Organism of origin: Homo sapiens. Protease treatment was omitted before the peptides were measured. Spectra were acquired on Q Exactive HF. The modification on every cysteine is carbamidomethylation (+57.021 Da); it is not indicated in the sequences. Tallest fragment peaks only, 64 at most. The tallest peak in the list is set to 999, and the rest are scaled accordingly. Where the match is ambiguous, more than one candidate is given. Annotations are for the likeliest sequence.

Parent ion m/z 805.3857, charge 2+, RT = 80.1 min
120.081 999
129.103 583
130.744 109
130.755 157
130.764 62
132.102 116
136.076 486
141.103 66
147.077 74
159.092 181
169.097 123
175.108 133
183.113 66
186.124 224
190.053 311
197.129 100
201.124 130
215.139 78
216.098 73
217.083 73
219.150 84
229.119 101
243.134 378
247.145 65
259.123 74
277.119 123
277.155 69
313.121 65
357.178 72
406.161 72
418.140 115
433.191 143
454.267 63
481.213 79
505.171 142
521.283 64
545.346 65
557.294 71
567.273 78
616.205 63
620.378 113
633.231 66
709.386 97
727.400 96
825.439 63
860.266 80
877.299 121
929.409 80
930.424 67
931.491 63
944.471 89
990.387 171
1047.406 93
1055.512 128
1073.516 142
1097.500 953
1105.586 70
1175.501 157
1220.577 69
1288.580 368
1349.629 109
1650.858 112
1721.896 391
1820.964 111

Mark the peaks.
- F immonium, 120.08
- y2, 175.11
- b1, 190.05
- SGA internal, 216.10
- b3, 418.14
- b4, 505.17
- b6-17, 616.21
- y6, 620.38
- b6, 633.23
- b8-17, 860.27
- b8, 877.30
- b9, 990.39
- b10, 1047.41
- y11, 1105.59
- b11, 1175.50
- b12, 1288.58

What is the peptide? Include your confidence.
[Acetyl]-M[Oxidation]NNSGADEIGKLFVG
Confidence: fairly confident, 90%

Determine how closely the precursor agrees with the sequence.
The mass error is +7.1 ppm, as the calculated m/z is 805.3800.

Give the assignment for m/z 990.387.
Ion: b9. m/z: 990.387. Corresponds to the first 9 residues (MNNSGADEI), charge 1+.

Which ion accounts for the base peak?
m/z 120.081 is assigned as F immonium, that is, the immonium ion of phenylalanine.